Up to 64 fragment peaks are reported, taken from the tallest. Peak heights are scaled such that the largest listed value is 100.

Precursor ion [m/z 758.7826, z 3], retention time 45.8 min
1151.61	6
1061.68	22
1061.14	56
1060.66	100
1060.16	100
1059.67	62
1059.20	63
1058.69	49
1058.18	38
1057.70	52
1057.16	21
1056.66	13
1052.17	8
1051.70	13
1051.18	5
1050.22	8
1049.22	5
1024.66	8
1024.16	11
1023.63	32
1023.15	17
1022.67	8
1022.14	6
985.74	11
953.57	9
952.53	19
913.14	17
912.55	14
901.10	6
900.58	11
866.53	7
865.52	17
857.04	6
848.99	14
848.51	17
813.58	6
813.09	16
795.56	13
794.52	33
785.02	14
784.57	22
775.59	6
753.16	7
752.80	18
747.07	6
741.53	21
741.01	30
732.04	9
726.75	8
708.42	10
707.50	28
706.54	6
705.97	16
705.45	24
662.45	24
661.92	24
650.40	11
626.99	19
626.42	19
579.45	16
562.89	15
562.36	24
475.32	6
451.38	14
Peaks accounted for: y1 +K[+304.2071] at 451.38, y2 +Q at 579.45, y3 +A at 650.40, y4 +G at 707.50, y5 +S at 794.52, y6 +A at 865.52, y7 +S at 952.53, y8 +A at 1023.63, y9 +Q at 1151.61, y11^2+ +K[+304.2071]E at 857.04, y12^2+ +S at 900.58, b2 +[+304.2071]-GL at 475.32, b6^2+ at 626.42, b7^2+ +A at 661.92, b8^2+ +S at 705.45, b9^2+ +A at 741.01, b10^2+ +S at 784.57, b11^2+ +G at 813.09, b13^2+ +AQ at 912.55, b9-H2O^2+ at 732.04, b10-H2O^2+ at 775.59, y4 13C at 708.42, y5 13C at 795.56, y6 13C at 866.53, y7 13C at 953.57
Match: [+304.2071]-GLSK[+304.2071]EQASASGAQK[+304.2071]
Confidence: 0.99
Mods: a TMTpro tag on the N-terminus, a TMTpro tag on K4 and a TMTpro tag on K14; Elemental formula: C79[13C]21H171N21[15N]6O31; Calculated mass: 2273.3161 Da; Error: +4.3 ppm; Matched intensity: 30%; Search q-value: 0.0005

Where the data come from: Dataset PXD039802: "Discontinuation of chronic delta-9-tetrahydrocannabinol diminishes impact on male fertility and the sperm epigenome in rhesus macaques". Taxon: Macaca mulatta. Recorded for this sample: run type: fraction series; material: seminal fluid; mixed conditions: pre-THC, moderate THC, heavy THC and post-discontinuation samples plus pooled reference. The peptides come from proteins digested with trypsin. The instrument was Orbitrap Fusion. MS2 resolution: low (0.5 m/z tolerance).